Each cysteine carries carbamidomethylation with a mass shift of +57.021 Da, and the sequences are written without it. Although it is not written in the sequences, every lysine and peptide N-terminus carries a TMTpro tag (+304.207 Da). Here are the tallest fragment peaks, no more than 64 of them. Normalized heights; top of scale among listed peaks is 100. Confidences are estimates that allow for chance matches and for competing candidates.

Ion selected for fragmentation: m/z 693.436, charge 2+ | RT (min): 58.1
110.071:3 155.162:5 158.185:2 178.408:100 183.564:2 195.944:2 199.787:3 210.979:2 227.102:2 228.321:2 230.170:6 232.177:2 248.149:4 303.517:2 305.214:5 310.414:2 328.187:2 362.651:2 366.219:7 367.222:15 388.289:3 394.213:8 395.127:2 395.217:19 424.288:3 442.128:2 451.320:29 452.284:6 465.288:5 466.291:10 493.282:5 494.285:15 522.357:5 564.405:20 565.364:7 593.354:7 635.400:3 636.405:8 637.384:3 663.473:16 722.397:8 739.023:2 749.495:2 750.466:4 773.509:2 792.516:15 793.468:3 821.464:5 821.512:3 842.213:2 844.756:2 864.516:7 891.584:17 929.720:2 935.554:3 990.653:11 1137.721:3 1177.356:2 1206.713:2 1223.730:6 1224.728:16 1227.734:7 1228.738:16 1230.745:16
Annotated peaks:
  451.320 y1
  522.357 y2
  637.384 y3
  750.466 y4
  821.512 y5
  452.284 b1
  565.364 b2
  636.405 b3
  749.495 b4
  864.516 b5
  935.554 b6
  367.222 y4-NH3(2+)
  424.288 a1
  305.214 cleaved tag
Call: FLAIDAK, confident, 99%
PTMs: only the fixed ones
Calculated monoisotopic mass: 1384.8575 Da
Explained intensity: 20%
Backbone bonds with an ion: 6 of 6
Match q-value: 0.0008
Protein: Protein phosphatase 1G (PPM1G, O15355)
Location: 98-104
Organism: Homo sapiens
Specificity: one end was not made by the enzyme
Order not shown by the fragments: none

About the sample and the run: This one is from Homo sapiens. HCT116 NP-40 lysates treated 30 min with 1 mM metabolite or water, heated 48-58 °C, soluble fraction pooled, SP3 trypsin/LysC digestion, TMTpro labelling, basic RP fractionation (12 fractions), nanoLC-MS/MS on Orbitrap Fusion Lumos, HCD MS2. Conditions of this sample: strain: HCT116; material: cell lysate; extract: soluble fraction after 48-58 °C heat gradient; multiplexed treatments: water control, O-acetyl-ADP-ribose, ADP-ribose, nicotinamide, NAD, AMP (1 mM each). enzyme=trypsin. Spectra were recorded on Orbitrap Fusion Lumos using HCD fragmentation.